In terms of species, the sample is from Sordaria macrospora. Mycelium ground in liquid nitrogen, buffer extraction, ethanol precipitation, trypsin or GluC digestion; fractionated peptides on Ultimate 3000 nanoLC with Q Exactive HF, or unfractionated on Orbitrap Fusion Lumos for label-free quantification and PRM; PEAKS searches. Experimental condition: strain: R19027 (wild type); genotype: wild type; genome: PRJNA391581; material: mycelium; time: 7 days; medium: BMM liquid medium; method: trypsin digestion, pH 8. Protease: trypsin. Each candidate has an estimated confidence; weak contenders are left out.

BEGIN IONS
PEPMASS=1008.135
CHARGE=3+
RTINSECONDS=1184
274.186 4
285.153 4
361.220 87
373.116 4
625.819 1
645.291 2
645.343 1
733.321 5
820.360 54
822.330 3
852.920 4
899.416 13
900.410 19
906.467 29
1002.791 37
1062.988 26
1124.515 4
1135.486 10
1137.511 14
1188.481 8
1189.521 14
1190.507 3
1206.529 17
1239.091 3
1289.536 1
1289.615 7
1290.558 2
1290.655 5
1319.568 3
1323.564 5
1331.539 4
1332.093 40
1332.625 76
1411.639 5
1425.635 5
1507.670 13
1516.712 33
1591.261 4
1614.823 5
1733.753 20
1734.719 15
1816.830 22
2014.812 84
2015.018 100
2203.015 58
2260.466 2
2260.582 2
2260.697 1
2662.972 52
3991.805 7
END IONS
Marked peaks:
y(2) +VR	274.186
y(3) +S	361.220
y(6) +PC(cam)D	733.321
y(7) +S	820.360
y(10) +VSE	1135.486
y(11) +A	1206.529
y(14) +TAE	1507.670
y(16) +PE	1733.753
b(9)	899.416
b(12) +PHR	1289.615
b(17)	1816.830
b(21)	2203.015
y(11)-NH3	1189.521
b(17)-NH3 2+	900.410
PC(cam)D internal	373.116
Suggested sequence: GNPTC(cam)VGGRPHRPETAEAVSESPC(cam)DSVR
Probability correct: 90%
Next best: none
Modified residues: carbamidomethylation on C5 and carbamidomethylation on C24; Theoretical neutral mass: 3021.3781 Da; Backbone bonds with an ion: 9 of 27; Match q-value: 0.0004; Protein's organism: Sordaria macrospora; Order not shown by the fragments: G1-R9, P10-R12, P13-E14, T15-E17, V19-E21, P23-D25, V27-R28